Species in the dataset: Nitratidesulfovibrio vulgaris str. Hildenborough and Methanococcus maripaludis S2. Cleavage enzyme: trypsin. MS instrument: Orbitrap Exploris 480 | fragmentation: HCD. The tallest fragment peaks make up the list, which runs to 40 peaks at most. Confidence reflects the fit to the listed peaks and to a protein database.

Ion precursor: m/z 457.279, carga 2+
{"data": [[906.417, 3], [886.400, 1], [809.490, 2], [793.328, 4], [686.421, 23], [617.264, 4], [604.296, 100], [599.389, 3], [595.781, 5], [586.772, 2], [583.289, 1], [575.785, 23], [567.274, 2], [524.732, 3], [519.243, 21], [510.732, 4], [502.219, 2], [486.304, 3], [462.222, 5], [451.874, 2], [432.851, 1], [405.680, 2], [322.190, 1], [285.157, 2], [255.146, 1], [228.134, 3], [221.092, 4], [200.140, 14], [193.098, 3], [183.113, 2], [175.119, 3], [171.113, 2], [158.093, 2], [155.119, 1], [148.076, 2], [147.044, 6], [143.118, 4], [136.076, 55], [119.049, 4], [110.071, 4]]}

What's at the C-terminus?
Residue: arginine (R).

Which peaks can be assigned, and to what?
175.119 is y_1, 486.304 is y_4, 599.389 is y_5, 686.421 is y_6, 228.134 is b_2, 158.093 is y_1-17, 255.146 is y_2-17, 200.140 is a_2

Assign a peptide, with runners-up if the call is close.
#1 NISLTLPR (secure, 98%)

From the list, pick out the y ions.
y1, y4, y5 and y6.

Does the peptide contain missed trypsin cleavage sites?
None.

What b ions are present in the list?
b2.

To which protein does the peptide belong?
UvrABC system protein A (uvrA, Q6LZA0, Methanococcus maripaludis), residues 16 to 23.